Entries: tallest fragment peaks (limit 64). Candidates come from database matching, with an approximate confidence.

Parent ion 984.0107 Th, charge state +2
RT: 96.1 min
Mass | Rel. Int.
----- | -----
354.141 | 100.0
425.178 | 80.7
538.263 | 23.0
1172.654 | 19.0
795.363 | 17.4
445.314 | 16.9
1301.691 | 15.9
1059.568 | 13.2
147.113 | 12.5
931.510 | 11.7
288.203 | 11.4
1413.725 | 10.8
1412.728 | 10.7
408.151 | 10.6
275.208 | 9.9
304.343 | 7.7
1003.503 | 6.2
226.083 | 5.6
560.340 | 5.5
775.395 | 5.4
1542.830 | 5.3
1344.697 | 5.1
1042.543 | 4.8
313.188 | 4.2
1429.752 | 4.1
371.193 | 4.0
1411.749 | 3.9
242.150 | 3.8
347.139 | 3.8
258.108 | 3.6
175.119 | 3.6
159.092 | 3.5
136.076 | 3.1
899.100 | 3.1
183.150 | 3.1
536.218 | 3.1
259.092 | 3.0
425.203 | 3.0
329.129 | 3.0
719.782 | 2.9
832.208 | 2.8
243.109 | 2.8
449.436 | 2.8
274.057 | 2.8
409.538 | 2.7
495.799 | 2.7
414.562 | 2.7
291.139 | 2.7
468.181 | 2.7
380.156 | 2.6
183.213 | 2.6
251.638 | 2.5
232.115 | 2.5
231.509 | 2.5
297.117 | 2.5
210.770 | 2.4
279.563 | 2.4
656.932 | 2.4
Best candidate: [Gln->pyro-Glu]-QNQALQELQEEIDGLKK [0.99]
Monoisotopic mass: 1966.0007 Da; Share of listed intensity explained: 78%; Cleavages seen: 12 of 16; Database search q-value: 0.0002
Annotation: 147.113 y1, 226.083 b2, 242.150 internal LQ, 243.109 internal NQ, 258.108 internal QE, 259.092 internal EE, 275.208 y2, 313.188 internal QAL, 354.141 b3, 371.193 internal LQE, 408.151 b4-NH3, 425.178 b4, 445.314 y4, 538.263 b5, 560.340 y5, 795.363 b7, 931.510 y8, 1042.543 y9-NH3, 1059.568 y9, 1172.654 y10, 1301.691 y11, 1411.749 y12-H2O, 1412.728 y12-NH3, 1413.725 y12-NH3+i, 1429.752 y12, 1542.830 y13

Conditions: Proteolysis was carried out with trypsin. Recorded on Q Exactive.